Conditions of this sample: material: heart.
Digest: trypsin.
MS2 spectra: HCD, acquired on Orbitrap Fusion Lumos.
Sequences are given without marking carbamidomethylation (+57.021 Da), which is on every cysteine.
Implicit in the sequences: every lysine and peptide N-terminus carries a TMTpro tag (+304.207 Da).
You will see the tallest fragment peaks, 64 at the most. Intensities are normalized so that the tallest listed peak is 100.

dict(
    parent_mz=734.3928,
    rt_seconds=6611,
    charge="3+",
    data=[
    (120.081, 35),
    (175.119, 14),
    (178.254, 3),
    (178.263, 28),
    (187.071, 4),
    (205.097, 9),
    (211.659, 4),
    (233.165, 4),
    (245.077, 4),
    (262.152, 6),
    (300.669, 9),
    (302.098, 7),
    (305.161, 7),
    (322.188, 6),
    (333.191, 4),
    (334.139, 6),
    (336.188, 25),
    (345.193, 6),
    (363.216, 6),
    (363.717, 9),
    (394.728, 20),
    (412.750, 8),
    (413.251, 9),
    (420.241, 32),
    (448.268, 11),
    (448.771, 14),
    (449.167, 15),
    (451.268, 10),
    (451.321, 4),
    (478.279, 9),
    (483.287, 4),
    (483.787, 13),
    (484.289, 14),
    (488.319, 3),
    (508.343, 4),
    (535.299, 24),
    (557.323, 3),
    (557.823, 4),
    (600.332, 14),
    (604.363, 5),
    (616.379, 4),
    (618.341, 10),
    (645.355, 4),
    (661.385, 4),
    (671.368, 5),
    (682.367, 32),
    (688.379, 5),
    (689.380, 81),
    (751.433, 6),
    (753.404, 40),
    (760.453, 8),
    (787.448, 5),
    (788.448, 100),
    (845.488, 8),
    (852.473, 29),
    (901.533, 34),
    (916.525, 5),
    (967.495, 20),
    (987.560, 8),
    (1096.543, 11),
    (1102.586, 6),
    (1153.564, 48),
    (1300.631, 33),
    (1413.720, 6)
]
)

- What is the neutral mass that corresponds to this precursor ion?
  M = (m/z − 1.00728) × 3 = 2200.157 Da.

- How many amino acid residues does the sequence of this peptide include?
  It has 18 residues.

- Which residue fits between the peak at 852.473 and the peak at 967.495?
  A gap of 115.022 fits aspartate (D), residue mass 115.027.

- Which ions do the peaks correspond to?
  175.119 → y1
322.188 → y2
478.279 → y4
535.299 → y5
682.367 → y6
753.404 → y7
852.473 → y8
967.495 → y9
1096.543 → y10
1153.564 → y11
1300.631 → y12
1413.720 → y13
420.241 → b1
618.341 → b3
689.380 → b4
788.448 → b5
901.533 → b6
305.161 → y2-NH3
600.332 → b3-H2O
671.368 → b4-H2O
661.385 → a4
760.453 → a5
187.071 → int(GE)
205.097 → int(FG)
245.077 → int(ED)
302.098 → int(GED)
334.139 → int(FGE)
449.167 → int(FGED)
120.081 → imm(F)

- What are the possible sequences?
  DPTAVIFGEDVAFGGVFR 0.99